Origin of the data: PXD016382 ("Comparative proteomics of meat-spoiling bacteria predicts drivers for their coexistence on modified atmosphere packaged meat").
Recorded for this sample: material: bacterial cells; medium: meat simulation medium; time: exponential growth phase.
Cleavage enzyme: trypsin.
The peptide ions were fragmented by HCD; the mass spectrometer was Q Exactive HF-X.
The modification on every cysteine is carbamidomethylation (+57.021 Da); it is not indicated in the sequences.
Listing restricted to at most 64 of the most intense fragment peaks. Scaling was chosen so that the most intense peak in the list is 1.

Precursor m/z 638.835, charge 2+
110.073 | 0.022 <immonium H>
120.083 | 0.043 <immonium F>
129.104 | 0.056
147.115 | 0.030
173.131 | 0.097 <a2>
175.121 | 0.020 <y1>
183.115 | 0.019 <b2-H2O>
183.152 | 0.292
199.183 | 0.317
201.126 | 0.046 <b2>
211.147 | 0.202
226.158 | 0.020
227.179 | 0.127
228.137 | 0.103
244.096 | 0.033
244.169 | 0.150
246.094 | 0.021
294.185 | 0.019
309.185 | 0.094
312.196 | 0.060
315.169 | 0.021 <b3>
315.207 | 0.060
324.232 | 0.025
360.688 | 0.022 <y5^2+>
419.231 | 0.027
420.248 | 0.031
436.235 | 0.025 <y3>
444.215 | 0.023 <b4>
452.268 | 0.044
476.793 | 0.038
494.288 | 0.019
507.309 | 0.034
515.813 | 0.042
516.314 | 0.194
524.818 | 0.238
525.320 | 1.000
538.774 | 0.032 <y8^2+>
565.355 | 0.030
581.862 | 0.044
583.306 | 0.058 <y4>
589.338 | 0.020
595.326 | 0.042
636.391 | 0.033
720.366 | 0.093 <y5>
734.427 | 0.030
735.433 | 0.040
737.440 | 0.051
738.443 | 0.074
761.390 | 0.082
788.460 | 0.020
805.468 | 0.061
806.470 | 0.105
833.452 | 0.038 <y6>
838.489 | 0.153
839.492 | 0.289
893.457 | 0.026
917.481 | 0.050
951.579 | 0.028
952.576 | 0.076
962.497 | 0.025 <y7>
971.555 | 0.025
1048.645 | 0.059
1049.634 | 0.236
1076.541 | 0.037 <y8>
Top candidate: SLNELHFFNR
Assignment confidence: fairly confident
Modified residues: none
Calculated mass: 1275.6360 Da
Bond coverage: 7 of 9
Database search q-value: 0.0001
From protein: GNAT family N-acetyltransferase (RAK27_01375, A0AAW9JYM9)
Protein's organism: Carnobacterium maltaromaticum
Residues whose order the peaks leave open: S1-L2, F8-N9
Another precursor seems to contribute: LLPLTTALHAPK (2+, m/z 637.90): 147.115 is y1, 227.179 is b2, 244.169 is y2, 315.207 is y3, 324.232 is b3, 452.268 is y4, 565.355 is y5, 636.391 is y6, 737.440 is y7, 838.489 is y8, 951.579 is y9